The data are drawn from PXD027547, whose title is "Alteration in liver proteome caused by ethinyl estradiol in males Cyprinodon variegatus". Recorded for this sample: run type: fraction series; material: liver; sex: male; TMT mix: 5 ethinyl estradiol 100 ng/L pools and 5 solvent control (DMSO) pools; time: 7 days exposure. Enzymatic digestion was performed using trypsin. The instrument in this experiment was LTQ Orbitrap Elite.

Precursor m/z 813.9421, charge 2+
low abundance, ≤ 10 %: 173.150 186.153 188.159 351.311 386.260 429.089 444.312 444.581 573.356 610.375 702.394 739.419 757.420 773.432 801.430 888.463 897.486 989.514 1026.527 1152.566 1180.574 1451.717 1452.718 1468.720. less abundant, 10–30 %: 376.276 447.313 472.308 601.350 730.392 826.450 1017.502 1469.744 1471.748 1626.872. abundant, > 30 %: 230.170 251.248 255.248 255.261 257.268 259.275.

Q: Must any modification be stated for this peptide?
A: Yes, list a TMT 6/10/11-plex tag on K2 and a TMT 6/10/11-plex tag on K10.

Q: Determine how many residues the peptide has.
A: Number of residues: 10.

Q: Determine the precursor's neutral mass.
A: 1625.870 Da [(m/z − 1.00728) × 2].

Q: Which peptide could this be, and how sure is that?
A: NK(tmt)EEASEYAK(tmt) (0.99)

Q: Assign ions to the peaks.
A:
376.276	y(1)+
447.313	y(2)+
610.375	y(3)+
739.419	y(4)+
826.450	y(5)+
897.486	y(6)+
1026.527	y(7)+
472.308	b(2)+
601.350	b(3)+
730.392	b(4)+
801.430	b(5)+
888.463	b(6)+
1017.502	b(7)+
1180.574	b(8)+
444.312	a(2)+
573.356	a(3)+
702.394	a(4)+
773.432	a(5)+
989.514	a(7)+
1152.566	a(8)+
1626.872	p+
230.170	whole tag

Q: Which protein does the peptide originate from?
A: 40S ribosomal protein S6 (A0A3Q2FT16), residues 202 to 211.